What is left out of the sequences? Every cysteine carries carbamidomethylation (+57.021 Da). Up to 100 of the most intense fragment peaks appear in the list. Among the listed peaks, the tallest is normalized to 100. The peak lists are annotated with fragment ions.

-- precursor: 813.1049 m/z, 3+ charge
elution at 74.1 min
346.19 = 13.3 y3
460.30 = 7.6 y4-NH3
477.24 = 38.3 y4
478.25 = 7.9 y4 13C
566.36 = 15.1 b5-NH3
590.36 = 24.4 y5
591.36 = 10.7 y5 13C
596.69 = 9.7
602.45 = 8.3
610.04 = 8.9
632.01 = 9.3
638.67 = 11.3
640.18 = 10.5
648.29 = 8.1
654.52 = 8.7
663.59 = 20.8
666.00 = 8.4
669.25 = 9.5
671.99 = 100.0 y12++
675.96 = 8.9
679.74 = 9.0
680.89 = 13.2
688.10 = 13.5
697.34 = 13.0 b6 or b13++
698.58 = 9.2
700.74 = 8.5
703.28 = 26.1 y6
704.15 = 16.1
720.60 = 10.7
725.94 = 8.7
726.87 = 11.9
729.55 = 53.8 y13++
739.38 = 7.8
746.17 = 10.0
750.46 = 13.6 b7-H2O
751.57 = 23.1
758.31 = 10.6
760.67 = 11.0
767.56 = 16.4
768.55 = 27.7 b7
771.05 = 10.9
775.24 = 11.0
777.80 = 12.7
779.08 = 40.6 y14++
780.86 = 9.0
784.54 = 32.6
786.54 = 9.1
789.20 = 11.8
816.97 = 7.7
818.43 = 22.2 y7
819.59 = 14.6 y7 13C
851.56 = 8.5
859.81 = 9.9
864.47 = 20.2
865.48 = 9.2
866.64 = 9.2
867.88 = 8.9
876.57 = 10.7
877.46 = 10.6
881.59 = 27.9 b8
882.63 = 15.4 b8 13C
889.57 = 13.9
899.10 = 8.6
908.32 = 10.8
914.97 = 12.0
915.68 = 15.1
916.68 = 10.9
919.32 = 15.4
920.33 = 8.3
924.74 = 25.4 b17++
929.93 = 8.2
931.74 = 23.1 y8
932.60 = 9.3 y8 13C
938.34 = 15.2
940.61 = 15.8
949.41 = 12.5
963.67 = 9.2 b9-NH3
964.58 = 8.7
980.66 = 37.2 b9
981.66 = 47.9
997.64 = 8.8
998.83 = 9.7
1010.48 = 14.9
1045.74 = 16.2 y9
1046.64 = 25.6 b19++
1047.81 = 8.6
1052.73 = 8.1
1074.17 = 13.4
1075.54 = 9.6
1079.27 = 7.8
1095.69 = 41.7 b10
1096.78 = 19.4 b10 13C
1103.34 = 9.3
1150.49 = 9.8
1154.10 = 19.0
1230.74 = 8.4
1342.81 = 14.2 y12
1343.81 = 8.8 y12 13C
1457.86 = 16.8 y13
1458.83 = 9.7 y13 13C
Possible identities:
#1 QLEVINAIVDPSLNLDLLMGNR (99%)
Mods: none; Theoretical neutral mass: 2436.3046 Da; Backbone bonds with an ion: 11 of 21; Protein match: Centrosomal protein of 170 kDa protein B (Cep170b, Q80U49); Neutral mass: 2436.293 Da; Order not fixed by the main ion series: Q1-A7, P11-L13, G20-R22

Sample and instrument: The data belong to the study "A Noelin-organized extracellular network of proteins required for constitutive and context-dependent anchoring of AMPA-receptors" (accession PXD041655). Organisms in this study: Mus musculus and Rattus norvegicus. Sample details: method: Orbitrap Elite, nanoLC-MS/MS, CID top-10, positive; genotype: wild type; treatment: affinity purification with anti-GluA1-4 antibody mix. The proteins had been digested by trypsin. Fragment ions were generated by CID. Low-resolution MS/MS; allow 0.5 m/z on fragment masses.